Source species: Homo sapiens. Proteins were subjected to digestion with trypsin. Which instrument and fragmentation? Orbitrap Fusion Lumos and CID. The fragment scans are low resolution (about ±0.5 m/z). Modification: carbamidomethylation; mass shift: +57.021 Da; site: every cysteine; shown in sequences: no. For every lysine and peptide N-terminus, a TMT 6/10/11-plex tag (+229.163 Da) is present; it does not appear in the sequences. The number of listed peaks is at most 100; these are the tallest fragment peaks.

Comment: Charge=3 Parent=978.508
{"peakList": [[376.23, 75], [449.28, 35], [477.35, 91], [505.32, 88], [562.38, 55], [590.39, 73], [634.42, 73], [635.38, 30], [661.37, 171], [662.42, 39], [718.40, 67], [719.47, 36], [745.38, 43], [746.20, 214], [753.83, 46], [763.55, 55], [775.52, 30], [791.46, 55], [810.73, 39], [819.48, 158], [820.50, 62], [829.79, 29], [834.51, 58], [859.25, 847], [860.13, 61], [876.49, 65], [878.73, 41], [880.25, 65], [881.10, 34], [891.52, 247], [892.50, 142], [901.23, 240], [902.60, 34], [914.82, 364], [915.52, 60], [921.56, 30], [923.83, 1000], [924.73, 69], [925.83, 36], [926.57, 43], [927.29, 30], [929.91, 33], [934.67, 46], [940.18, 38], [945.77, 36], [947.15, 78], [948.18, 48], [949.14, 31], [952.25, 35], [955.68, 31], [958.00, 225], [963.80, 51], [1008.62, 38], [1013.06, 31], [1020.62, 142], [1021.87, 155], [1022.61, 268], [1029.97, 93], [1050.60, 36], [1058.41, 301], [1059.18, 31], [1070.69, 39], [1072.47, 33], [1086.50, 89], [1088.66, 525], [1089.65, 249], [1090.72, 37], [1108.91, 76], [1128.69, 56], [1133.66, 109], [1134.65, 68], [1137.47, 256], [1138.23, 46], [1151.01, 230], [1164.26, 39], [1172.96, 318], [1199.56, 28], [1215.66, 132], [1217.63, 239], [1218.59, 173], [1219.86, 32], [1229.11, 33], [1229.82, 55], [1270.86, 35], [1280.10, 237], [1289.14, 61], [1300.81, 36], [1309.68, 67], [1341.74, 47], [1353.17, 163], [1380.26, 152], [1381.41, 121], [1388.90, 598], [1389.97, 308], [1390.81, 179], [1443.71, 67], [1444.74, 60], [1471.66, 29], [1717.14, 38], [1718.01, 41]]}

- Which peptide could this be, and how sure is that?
  SCIAGTGPDEPEKLEGAEEEK
Estimated probability: 0.99

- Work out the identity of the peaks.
  449.28 [a2+]; 477.35 [b2+]; 505.32 [y2+]; 562.38 [a3+]; 590.39 [b3+]; 634.42 [y3+]; 635.38 [y3+ 13C]; 661.37 [b4+]; 662.42 [b4+ 13C]; 718.40 [b5+]; 719.47 [b5+ 13C]; 746.20 [y9++]; 763.55 [y4+]; 791.46 [a6+]; 810.73 [y10++]; 819.48 [b6+]; 820.50 [b6+ 13C]; 834.51 [y5+]; 859.25 [y11++]; 876.49 [b7+]; 891.52 [y6+]; 892.50 [y6+ 13C]; 901.23 [b13++]; 923.83 [y12++]; 958.00 [b14++]; 1020.62 [y7+]; 1021.87 [b15++]; 1029.97 [y14++]; 1050.60 [b16++]; 1058.41 [y15++]; 1086.50 [b17++]; 1088.66 [b9+]; 1089.65 [b9+ 13C]; 1133.66 [y8+]; 1134.65 [y8+ 13C]; 1137.47 [y17++]; 1151.01 [b18++]; 1172.96 [y18++]; 1217.63 [b10+]; 1218.59 [b10+ 13C]; 1229.11 [y19++]; 1280.10 [b20++]; 1443.71 [b12+]; 1444.74 [b12+ 13C]

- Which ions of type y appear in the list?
  y2, y3, y4, y5, y6, y7, y8, y9, y10, y11, y12, y14, y15, y17, y18 and y19.

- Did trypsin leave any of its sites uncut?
  1, namely after K13.